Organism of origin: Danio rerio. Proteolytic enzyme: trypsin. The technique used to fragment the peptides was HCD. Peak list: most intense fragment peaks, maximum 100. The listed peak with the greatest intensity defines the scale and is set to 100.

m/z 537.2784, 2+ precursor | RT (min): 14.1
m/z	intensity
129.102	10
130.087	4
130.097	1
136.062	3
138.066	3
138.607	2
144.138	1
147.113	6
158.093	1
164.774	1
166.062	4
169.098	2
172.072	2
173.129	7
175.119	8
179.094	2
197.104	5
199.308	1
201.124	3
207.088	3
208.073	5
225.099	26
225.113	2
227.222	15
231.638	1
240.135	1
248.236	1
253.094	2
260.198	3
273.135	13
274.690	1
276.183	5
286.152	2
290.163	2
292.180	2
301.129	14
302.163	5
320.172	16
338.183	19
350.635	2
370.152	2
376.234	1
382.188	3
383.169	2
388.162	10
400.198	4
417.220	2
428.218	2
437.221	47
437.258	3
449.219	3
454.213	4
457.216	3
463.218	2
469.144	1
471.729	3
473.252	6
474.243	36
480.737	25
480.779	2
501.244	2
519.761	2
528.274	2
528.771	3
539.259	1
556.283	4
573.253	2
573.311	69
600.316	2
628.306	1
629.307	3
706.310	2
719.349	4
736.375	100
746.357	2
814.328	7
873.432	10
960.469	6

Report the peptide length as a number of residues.
Length: 9 residues.

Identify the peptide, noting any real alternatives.
ISHYVGNQR (confident)

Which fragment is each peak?
y1-NH3 158.093 | int. GN 172.072 | a2 173.129 | y1 175.119 | int. SH-CO 197.104 | b2 201.124 | int. SH-H2O 207.088 | int. SH 225.099 | int. HY-CO 273.135 | y2-NH3 286.152 | int. HY 301.129 | b3-H2O 320.172 | b3 338.183 | int. SHY-H2O 370.152 | int. SHY 388.162 | y3-NH3 400.198 | y3 417.220 | y7(2+) 437.221 | y4-NH3 457.216 | y8-H2O(2+) 471.729 | a4 473.252 | y4 474.243 | y8(2+) 480.737 | b4 501.244 | precursor-H2O(2+) 528.274 | precursor-NH3(2+) 528.771 | y5-NH3 556.283 | y5 573.311 | b5 600.316 | y6-NH3 719.349 | y6 736.375 | y7 873.432 | y8 960.469

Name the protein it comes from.
U4/U6 small nuclear ribonucleoprotein Prp31 (prpf31, Q7SXM7), residues 78 to 86.

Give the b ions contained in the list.
b2, b3, b4 and b5.